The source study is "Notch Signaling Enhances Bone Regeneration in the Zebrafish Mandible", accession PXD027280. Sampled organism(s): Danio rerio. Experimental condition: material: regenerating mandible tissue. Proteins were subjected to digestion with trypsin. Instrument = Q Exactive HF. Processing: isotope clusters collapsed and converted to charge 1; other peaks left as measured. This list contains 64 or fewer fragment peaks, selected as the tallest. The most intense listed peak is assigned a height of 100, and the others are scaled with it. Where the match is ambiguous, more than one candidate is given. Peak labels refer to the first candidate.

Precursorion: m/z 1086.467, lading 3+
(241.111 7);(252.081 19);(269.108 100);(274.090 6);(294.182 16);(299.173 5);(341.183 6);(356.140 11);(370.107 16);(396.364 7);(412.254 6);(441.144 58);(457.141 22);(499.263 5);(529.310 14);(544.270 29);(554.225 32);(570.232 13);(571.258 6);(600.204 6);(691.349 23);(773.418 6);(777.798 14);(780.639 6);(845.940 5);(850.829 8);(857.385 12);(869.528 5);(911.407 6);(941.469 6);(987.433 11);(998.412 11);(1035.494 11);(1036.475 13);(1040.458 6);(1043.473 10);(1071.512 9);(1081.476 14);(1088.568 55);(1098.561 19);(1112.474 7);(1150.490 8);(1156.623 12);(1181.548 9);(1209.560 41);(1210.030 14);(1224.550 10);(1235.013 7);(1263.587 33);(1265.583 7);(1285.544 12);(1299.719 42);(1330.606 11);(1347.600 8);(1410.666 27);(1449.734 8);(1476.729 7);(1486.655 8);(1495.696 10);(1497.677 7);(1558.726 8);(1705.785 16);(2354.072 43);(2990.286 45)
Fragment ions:
- y2, 294.182
- y4, 544.270
- y5, 691.349
- y8, 1035.494
- y10, 1263.587
- y11, 1410.666
- b2, 269.108
- b3, 356.140
- b5, 600.204
- b14 2+, 850.829
- y24-NH3 2+, 1486.655
- a2, 241.111
Best candidate: MHSEDSPDHHDHQFFFLDNMVFSYFK
Probability: 90%
Other candidates: nothing close
Modified residues: none
Molecular formula: C149H197N37O43S2
Intensity explained: 27%
Source protein: Hemopexin (hpx, Q6PHG2)
Residues: 108-133
Observed mass: 3256.379 Da
Residues whose order the peaks leave open: M1-H2, E4-D5, S6-F14, L17-D18, N19-V21, S23-Y24, F25-K26